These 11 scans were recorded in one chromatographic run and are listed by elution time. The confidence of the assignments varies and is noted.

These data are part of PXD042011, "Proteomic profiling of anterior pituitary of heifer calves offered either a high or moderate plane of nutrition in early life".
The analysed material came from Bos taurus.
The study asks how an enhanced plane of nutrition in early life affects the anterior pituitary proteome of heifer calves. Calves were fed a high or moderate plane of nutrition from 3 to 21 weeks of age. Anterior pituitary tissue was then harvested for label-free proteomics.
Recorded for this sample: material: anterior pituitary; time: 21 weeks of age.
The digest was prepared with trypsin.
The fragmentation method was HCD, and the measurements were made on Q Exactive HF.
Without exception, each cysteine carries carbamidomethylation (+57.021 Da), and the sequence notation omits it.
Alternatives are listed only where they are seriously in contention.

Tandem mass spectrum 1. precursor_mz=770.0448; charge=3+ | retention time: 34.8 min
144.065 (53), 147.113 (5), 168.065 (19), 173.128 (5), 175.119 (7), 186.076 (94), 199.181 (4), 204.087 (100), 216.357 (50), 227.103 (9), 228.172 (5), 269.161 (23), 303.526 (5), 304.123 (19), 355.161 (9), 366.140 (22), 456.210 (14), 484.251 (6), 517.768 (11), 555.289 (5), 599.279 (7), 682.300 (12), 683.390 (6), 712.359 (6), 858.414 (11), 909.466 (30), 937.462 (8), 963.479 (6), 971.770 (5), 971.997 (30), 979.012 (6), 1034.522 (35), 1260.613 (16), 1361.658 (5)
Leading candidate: KVPEQTPEPPQLDSQHL and O-linked sugar of composition HexNAc1Hex1 (+365.132 Da), position not fixed by the fragments, 90%
Peak labels:
y2	269.161
y4	484.251
y5	599.279
y6	712.359
y8	937.462
y9	1034.522
y9^2	517.768
y11	1260.613
y12	1361.658
y15^2	858.414
b2	228.172
b8	909.466
HexNAc fragment oxonium	144.065
HexNAc-2H2O oxonium	168.065
HexNAc-H2O oxonium	186.076
HexNAc oxonium	204.087
HexHexNAc oxonium	366.140
Y0^2	971.997
internal-PE	227.103
internal-PEQ	355.161
internal-PEQT	456.210
internal-PEQTPE	682.300

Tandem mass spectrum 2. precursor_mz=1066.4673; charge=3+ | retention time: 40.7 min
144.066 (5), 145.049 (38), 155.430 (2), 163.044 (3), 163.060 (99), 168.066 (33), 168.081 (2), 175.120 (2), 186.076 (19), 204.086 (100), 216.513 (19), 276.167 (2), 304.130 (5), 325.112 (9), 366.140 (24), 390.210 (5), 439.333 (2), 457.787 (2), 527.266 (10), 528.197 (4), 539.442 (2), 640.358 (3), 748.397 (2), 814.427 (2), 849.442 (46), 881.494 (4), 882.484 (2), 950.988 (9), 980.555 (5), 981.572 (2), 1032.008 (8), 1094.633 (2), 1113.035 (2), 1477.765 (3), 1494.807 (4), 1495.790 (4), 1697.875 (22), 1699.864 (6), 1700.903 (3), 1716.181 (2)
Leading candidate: GN[+1702.5813]ETIVQLIHNTR, 90%
Peak labels:
y1	175.120
y2	276.167
y3	390.210
y4	527.266
y5	640.358
y7	881.494
y8	980.555
HexNAc fragment oxonium	144.066
HexNAc-2H2O oxonium	168.066
HexNAc-H2O oxonium	186.076
HexNAc oxonium	204.086
HexHexNAc oxonium	366.140
Hex2HexNAc oxonium	528.197
Y1^2	849.442
Y2^2	950.988
Y3^2	1032.008
Y4^2	1113.035
Y0	1494.807
Y1	1697.875

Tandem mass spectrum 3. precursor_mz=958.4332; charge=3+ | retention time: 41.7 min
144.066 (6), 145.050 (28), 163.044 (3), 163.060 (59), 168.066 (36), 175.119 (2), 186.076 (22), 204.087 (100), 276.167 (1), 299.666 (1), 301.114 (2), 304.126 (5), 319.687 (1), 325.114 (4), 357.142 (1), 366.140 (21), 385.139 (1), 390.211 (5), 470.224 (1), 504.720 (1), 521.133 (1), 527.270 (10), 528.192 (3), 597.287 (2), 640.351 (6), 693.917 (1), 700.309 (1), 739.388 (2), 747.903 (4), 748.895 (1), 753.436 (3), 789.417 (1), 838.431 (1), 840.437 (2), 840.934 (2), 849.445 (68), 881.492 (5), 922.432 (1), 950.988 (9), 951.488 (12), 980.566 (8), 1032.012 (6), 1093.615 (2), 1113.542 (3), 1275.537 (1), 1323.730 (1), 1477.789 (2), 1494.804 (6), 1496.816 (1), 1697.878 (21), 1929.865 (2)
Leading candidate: GN[+1378.4757]ETIVQLIHNTR, 90%
Peak labels:
y1	175.119
y2	276.167
y3	390.211
y4	527.270
y5	640.351
y6	753.436
y7	881.492
y8	980.566
y11	1323.730
b3	301.114
b4-NH3	385.139
b6-NH3	597.287
b8-NH3	838.431
HexNAc fragment oxonium	144.066
HexNAc-2H2O oxonium	168.066
HexNAc-H2O oxonium	186.076
HexNAc oxonium	204.087
HexHexNAc oxonium	366.140
Hex2HexNAc oxonium	528.192
Y0^2	747.903
Y1^2	849.445
Y2^2	950.988
Y3^2	1032.012
Y0	1494.804
Y1	1697.878
Y2^2 13C	951.488

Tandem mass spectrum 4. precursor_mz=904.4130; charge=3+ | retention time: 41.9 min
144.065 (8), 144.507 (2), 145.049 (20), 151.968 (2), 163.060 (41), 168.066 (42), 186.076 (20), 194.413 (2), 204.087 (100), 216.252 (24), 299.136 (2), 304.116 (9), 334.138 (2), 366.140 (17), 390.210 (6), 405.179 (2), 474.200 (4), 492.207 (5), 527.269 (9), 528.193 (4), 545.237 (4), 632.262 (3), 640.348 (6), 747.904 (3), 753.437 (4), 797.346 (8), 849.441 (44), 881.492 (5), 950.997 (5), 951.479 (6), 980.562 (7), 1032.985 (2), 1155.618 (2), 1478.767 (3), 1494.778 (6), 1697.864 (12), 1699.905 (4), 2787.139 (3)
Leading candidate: GN[+1216.4229]ETIVQLIHNTR, 90%
Peak labels:
y3	390.210
y4	527.269
y5	640.348
y6	753.437
y7	881.492
y8	980.562
HexNAc fragment oxonium	144.065
HexNAc-2H2O oxonium	168.066
HexNAc-H2O oxonium	186.076
HexNAc oxonium	204.087
HexHexNAc oxonium	366.140
Hex2HexNAc oxonium	528.193
Y0^2	747.904
Y1^2	849.441
Y1	1697.864

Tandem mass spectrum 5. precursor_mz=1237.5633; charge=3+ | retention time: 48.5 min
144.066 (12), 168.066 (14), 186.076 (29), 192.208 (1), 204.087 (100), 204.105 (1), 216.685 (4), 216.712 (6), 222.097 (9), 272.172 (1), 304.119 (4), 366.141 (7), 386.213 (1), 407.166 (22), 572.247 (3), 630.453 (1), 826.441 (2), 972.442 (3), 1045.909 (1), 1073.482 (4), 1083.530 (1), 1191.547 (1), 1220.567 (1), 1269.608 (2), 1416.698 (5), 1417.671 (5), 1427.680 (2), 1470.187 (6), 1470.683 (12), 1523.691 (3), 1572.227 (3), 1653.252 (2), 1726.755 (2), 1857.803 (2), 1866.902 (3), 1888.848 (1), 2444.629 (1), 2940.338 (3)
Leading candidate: no confident match

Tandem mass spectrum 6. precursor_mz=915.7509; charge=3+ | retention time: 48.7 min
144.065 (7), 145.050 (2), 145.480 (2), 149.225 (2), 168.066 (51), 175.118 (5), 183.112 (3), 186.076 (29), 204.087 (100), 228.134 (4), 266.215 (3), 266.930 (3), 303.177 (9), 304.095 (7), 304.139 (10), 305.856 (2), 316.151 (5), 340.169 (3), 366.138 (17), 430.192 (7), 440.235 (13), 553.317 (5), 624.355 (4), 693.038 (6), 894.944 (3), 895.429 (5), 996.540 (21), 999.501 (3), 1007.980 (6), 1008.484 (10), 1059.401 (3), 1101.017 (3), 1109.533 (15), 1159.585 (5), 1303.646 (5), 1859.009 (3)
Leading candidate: SDLNPAN[+730.2644]GSYPFQALHQR, 90%
Peak labels:
y1	175.118
y2	303.177
y3	440.235
y4	553.317
y5	624.355
y8	996.540
y9	1159.585
y11	1303.646
b3	316.151
b4	430.192
HexNAc fragment oxonium	144.065
HexNAc-2H2O oxonium	168.066
HexNAc-H2O oxonium	186.076
HexNAc oxonium	204.087
HexHexNAc oxonium	366.138
Y0^2	1007.980
Y1^2	1109.533
internal-LN	228.134
Y0^2 13C	1008.484

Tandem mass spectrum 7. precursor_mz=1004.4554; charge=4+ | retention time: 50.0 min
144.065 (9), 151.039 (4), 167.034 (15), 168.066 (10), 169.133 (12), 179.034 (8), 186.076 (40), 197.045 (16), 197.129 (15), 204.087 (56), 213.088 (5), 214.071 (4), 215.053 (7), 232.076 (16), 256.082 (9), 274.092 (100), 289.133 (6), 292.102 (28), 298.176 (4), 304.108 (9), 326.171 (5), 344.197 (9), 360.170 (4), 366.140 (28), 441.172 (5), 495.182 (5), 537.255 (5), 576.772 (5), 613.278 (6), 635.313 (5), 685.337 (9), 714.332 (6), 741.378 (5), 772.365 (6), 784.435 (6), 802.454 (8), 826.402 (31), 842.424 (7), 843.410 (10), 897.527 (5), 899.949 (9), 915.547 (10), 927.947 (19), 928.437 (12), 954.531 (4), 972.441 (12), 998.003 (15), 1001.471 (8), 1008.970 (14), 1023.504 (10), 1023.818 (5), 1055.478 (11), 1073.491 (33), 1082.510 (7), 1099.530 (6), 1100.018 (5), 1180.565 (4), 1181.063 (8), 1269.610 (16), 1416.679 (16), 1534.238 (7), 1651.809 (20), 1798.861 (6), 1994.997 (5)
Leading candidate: unidentified

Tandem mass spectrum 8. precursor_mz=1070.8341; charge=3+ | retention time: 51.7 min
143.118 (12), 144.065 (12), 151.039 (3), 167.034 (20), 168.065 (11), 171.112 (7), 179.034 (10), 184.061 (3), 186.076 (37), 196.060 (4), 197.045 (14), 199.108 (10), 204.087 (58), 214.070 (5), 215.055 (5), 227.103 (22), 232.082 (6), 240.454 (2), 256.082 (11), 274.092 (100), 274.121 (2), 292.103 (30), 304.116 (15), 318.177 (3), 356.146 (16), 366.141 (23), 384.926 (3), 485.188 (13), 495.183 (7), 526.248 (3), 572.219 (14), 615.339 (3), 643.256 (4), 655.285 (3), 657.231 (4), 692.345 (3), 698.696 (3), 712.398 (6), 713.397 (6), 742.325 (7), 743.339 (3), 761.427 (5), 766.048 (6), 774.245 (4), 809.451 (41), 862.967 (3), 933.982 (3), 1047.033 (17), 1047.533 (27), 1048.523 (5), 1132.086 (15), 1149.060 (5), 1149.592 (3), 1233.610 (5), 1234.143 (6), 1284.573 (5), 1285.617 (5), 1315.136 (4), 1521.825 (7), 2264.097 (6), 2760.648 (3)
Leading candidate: AVPEEESPPTAAFKPPPSLGNK with O-linked sugar of composition HexNAc1Hex1NeuAc2 (+947.323 Da); the site is not settled, 90%
Peak labels:
y3	318.177
y6	615.339
y7	712.398
y8	809.451
y15	1521.825
y15^2	761.427
y18^2	933.982
y20^2	1047.033
b2	171.112
b5	526.248
b6	655.285
b7	742.325
a2	143.118
HexNAc fragment oxonium	144.065
HexNAc-2H2O oxonium	168.065
HexNAc-H2O oxonium	186.076
HexNAc oxonium	204.087
NeuAc-H2O oxonium	274.092
NeuAc oxonium	292.103
HexHexNAc oxonium	366.141
HexHexNAcNeuAc oxonium	657.231
Y0^2	1132.086
Y1^2	1233.610
internal-PT	199.108
internal-PE	227.103
internal-PEE	356.146
internal-PEEE	485.188
internal-PEEES	572.219
y20^2 13C	1047.533

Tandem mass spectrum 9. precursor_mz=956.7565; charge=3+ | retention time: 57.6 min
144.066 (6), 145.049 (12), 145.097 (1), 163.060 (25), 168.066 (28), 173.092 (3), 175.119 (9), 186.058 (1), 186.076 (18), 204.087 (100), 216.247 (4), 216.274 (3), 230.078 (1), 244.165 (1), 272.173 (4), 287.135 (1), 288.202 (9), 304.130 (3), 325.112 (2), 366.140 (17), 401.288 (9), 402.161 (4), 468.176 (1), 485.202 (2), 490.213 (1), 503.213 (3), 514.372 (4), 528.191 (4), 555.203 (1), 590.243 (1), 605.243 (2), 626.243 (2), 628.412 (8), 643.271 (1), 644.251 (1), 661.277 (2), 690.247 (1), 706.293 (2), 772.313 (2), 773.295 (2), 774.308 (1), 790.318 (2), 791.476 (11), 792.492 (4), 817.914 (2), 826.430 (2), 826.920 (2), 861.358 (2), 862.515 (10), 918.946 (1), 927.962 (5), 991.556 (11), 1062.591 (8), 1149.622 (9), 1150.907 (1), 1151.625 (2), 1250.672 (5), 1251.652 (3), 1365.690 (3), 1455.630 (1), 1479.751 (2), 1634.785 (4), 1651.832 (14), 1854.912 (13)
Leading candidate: TAN[+1216.4229]DTSAEAYNLLLR, 90%
Peak labels:
y1	175.119
y2	288.202
y3	401.288
y4	514.372
y5	628.412
y6	791.476
y7	862.515
y8	991.556
y9	1062.591
y10	1149.622
y11	1250.672
y12	1365.690
y13	1479.751
b2	173.092
b3	287.135
b4	402.161
b5	503.213
b6	590.243
b7	661.277
b8	790.318
b9	861.358
b5-H2O	485.202
b7-H2O	643.271
b7-NH3	644.251
b8-H2O	772.313
b8-NH3	773.295
a2	145.097
HexNAc fragment oxonium	144.066
HexNAc-2H2O oxonium	168.066
HexNAc-H2O oxonium	186.076
HexNAc oxonium	204.087
HexHexNAc oxonium	366.140
Hex2HexNAc oxonium	528.191
Y1^2	927.962
Y0	1651.832
Y1	1854.912
internal-ND	230.078

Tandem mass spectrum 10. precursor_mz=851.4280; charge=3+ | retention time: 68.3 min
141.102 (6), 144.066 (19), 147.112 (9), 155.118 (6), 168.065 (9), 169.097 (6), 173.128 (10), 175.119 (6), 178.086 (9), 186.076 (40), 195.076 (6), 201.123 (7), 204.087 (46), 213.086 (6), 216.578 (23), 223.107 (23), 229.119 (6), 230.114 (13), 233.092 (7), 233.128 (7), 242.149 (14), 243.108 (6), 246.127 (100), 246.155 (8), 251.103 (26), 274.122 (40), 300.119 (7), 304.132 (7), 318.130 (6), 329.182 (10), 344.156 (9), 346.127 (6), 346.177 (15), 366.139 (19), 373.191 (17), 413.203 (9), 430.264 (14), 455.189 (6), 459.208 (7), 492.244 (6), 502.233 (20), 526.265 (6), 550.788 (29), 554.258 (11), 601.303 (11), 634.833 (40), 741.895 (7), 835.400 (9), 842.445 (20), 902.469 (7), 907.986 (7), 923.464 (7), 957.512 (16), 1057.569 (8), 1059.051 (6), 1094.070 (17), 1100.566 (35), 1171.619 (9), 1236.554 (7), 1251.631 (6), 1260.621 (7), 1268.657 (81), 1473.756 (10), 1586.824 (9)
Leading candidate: CIVEVISDTLSKPSPMPVSK and O-linked sugar of composition HexNAc1Hex1 (+365.132 Da), position not fixed by the fragments, 90%
Peak labels:
y1	147.112
y4	430.264
y8	842.445
y10	1057.569
y14	1473.756
y15	1586.824
y17^2	907.986
y18^2	957.512
b2	274.122
b3	373.191
b4	502.233
b5	601.303
a2	246.127
HexNAc fragment oxonium	144.066
HexNAc-2H2O oxonium	168.065
HexNAc-H2O oxonium	186.076
HexNAc oxonium	204.087
HexHexNAc oxonium	366.139
Y0^2	1094.070
internal-IS-CO	173.128
internal-IS	201.123
internal-VE	229.119

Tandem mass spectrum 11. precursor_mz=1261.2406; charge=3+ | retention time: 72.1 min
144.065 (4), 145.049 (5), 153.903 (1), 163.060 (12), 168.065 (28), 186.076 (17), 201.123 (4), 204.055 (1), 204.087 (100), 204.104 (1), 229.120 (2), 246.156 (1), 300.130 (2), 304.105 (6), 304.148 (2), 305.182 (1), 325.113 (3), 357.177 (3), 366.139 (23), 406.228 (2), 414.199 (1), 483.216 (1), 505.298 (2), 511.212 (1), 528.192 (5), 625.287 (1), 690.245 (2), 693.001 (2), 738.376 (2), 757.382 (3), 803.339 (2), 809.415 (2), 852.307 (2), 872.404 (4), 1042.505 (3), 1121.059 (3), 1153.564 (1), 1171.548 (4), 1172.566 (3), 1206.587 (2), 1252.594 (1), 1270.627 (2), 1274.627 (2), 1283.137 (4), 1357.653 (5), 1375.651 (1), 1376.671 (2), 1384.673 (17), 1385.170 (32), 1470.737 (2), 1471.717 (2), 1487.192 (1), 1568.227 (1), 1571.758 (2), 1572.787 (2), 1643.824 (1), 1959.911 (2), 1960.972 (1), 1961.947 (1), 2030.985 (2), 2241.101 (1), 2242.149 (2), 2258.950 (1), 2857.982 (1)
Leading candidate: DLQGNPIAN[+1216.4229]ATLSVEGIDHDVTSAK, 90%
Peak labels:
y3	305.182
y4	406.228
y5	505.298
y7	757.382
y8	872.404
y10	1042.505
y11	1171.548
y12	1270.627
y13	1357.653
y14	1470.737
b2	229.120
b3	357.177
b4	414.199
b6	625.287
b7	738.376
b8	809.415
y11-H2O	1153.564
y12-H2O	1252.594
b5-NH3	511.212
a2	201.123
HexNAc fragment oxonium	144.065
HexNAc-2H2O oxonium	168.065
HexNAc-H2O oxonium	186.076
HexNAc oxonium	204.087
HexHexNAc oxonium	366.139
Hex2HexNAc oxonium	528.192
Y0^2	1283.137
Y1^2	1384.673
internal-QGN	300.130
Y1^2 13C	1385.170